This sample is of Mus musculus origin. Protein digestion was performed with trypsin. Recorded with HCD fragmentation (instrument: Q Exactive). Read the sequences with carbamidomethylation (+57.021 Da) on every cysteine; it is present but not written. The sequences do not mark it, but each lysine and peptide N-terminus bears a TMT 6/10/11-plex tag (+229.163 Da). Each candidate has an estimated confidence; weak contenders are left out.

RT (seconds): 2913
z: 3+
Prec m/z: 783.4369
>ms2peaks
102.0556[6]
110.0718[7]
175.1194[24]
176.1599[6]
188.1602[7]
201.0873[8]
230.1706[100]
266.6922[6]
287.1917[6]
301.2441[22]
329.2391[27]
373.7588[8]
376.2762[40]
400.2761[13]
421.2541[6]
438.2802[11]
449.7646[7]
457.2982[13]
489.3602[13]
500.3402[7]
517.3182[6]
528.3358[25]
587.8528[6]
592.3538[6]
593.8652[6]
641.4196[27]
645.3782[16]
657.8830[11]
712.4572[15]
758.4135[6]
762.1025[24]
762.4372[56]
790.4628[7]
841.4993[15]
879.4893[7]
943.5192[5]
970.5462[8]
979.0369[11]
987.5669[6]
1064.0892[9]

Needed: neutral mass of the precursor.
(m/z − 1.00728) × 3 = 2347.289 Da.

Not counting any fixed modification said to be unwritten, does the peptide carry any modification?
Yes, this peptide carries oxidation on M10.

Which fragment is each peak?
175.1194 (y1+), 266.6922 (y2++), 373.7588 (y4++), 438.2802 (y5++), 587.8528 (y8++), 329.2391 (b1+), 400.2761 (b2+), 457.2982 (b3+), 528.3358 (b4+), 641.4196 (b5+), 712.4572 (b6+), 841.4993 (b7+), 970.5462 (b8+), 987.5669 (y6-NH3+), 301.2441 (a1+), 500.3402 (a4+), 762.1025 (precursor-CH4SO+++), 102.0556 (E immonium), 230.1706 (tag ion), 762.4372 (precursor-CH4SO+++ iso1)

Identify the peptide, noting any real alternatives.
VAGALAEEGM[+15.9949]GLEEITKR
Match probability: 99%

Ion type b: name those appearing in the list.
b1, b2, b3, b4, b5, b6, b7 and b8.

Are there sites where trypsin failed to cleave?
Uncut after K17; total 1.

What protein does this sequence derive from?
Triokinase/FMN cyclase (Tkfc, Q8VC30), residues 163 to 180.